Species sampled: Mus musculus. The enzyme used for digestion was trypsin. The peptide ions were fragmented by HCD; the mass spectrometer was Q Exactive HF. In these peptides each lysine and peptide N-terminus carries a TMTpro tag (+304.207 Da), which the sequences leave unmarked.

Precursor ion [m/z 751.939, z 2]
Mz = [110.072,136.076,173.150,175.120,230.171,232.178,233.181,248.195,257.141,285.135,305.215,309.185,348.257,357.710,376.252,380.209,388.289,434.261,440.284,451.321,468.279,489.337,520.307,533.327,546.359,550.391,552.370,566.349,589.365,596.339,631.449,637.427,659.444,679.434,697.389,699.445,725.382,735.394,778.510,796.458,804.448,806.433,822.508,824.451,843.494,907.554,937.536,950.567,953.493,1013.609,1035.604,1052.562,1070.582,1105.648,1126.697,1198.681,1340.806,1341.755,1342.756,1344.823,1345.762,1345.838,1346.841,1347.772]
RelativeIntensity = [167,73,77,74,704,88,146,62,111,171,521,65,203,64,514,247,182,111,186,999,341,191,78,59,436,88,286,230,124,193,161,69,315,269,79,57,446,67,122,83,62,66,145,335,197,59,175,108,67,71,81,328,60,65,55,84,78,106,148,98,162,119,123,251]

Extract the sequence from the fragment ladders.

Precursor: m/z 751.939; charge: 2+; neutral mass: 1501.863 Da.

Beginning at water plus a proton (19.018), read the y ions from the C-terminus:
y1 451.321: +432.303 = K(+304.21)
y2 566.349: +115.028 = D
y3 679.434: +113.085 = L/I
y4 778.510: +99.076 = V
y5 907.554: +129.044 = E
y6 1035.604: +128.050 = Q
From the final y ion to the whole peptide (MH+): 467.27 = Y with the terminal +304.21

The b series is read from the N-terminus and starts from a proton (1.007):
b1 468.279: +467.272 = Y with the terminal +304.21
b2 596.339: +128.060 = Q
b3 725.382: +129.043 = E
b4 824.451: +99.069 = V
b5 937.536: +113.085 = L/I
b6 1052.562: +115.026 = D
Subtracting water and the last b ion from MH+: 432.30 = K(+304.21)

The peptide that matches is YQEVLDK, with a calculated mass of 1501.864 Da. Caveat: nothing in these steps tells L from I.

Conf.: 90%
Fragment annotation:
imm(Y) 136.076
whole tag 305.215
a1 440.284
y1 451.321
b1 468.279
y2 566.349
b2 596.339
y3 679.434
a3 697.389
b3 725.382
y4 778.510
a4 796.458
b4-H2O 806.433
b4 824.451
y5 907.554
b5 937.536
y6 1035.604
b6 1052.562